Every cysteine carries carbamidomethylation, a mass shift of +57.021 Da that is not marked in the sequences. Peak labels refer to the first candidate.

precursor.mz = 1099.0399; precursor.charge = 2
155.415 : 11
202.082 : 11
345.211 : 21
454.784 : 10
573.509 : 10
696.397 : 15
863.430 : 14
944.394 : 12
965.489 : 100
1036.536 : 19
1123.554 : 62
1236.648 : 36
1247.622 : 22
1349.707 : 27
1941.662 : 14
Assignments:
y6	696.397
y9 +PGD	965.489
y10 +A	1036.536
y11 +S	1123.554
y12 +I	1236.648
y13 +I	1349.707
b2 +SN	202.082
b10-17	944.394
Rank 1: SNGETSNSAIISAPGDYSVTVK 90%
Modified residues: none
Mass error: +4.8 ppm
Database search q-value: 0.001
Protein's organism: Flavobacterium johnsoniae
Order taken from the database: S1-N2, G3-A9, P14-D16, Y17-K22

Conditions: organism=Flavobacterium johnsoniae. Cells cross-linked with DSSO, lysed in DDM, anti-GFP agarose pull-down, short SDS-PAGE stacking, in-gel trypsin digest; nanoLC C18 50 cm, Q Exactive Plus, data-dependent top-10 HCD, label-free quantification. Sample conditions: strain: CJ1827 (streptomycin-resistant derivative of ATCC 17061); material: cell lysate; medium: Casitone Yeast Extract (CYE); extract: anti-GFP co-immunoprecipitation after DSSO cross-linking. Protein cleavage by trypsin. Spectra were acquired on Q Exactive Plus. Where isotope peaks gave a fragment's charge, it was converted to its singly charged m/z.